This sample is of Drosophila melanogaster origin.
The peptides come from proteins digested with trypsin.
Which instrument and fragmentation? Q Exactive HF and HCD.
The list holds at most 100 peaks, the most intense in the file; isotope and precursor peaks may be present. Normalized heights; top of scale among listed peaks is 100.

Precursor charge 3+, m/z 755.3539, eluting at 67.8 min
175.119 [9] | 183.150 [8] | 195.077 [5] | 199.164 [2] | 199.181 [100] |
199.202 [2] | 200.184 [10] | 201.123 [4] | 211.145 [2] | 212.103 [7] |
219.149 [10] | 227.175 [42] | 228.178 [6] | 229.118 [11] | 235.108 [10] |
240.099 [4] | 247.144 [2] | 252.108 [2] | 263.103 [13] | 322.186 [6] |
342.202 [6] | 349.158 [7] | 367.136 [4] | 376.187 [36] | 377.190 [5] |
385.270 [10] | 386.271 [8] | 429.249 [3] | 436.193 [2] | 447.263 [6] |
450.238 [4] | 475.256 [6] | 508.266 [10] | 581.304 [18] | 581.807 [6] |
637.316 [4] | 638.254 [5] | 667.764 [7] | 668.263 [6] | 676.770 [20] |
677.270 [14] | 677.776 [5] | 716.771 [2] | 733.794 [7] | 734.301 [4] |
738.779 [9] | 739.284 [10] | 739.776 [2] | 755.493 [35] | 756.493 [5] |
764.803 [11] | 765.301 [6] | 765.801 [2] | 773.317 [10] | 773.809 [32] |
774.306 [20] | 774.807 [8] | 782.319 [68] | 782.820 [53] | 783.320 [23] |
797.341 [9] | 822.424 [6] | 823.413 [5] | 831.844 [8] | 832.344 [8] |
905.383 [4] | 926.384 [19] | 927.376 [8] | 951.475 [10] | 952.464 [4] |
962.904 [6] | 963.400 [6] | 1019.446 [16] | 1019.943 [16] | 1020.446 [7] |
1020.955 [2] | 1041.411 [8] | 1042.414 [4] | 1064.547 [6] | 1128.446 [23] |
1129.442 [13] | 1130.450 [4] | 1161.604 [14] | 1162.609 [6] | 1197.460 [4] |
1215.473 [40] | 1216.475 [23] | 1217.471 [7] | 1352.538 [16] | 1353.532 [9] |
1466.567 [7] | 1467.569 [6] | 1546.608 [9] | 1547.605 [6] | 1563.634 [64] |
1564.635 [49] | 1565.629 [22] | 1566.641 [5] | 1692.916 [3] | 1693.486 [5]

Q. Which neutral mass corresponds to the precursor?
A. With 1.00728 as the proton mass, (m/z − 1.00728) × 3 = 2263.040 Da.

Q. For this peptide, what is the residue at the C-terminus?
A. The residue is arginine (R).

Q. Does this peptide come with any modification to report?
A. Yep: carbamidomethylation on C14.

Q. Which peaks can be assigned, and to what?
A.
y1+ 175.119
a2+ 199.181
a2+ 13C 200.184
LD-CO internal 201.123
PN internal 212.103
FV-CO internal 219.149
b2+ 227.175
b2+ 13C 228.178
LD internal 229.118
DF-CO internal 235.108
FV internal 247.144
NH internal 252.108
DF internal 263.103
y2+ 322.186
ILD internal 342.202
LDF internal 376.187
LDF internal 13C 377.190
PNHS internal 436.193
LDFV internal 475.256
y3+ 508.266
y4+ 637.316
PNHSSD internal 638.254
y10-H2O++ 667.764
y10-H2O++ 13C 668.263
y10++ 676.770
y10++ 13C 677.270
y10++ 13C2 677.776
y11++ 733.794
y11++ 13C 734.301
y12-H2O++ 773.317
y12-NH3++ 773.809
y12-NH3++ 13C 774.306
y12-NH3++ 13C2 774.807
y12++ 782.319
y12++ 13C 782.820
y12++ 13C2 783.320
y5+ 797.341
y13++ 831.844
y13++ 13C 832.344
y14++ 905.383
y6+ 926.384
y15++ 962.904
y15++ 13C 963.400
y16++ 1019.446
y16++ 13C 1019.943
y16++ 13C2 1020.446
y16++ 13C3 1020.955
y7+ 1041.411
y7+ 13C 1042.414
y8+ 1128.446
y8+ 13C 1129.442
y8+ 13C2 1130.450
y9-H2O+ 1197.460
y9+ 1215.473
y9+ 13C 1216.475
y9+ 13C2 1217.471
y10+ 1352.538
y10+ 13C 1353.532
y11+ 1466.567
y11+ 13C 1467.569
y12-NH3+ 1546.608
y12-NH3+ 13C 1547.605
y12+ 1563.634
y12+ 13C 1564.635
y12+ 13C2 1565.629
y12+ 13C3 1566.641

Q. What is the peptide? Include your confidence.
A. IILDFVPNHSSDEC(+57.02)EWFR (0.99)

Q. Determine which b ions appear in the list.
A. b2.

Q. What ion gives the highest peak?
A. m/z 199.181 represents a2+, namely the first 2 residues (II), charge 1+, minus CO.

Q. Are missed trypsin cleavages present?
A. No site was missed.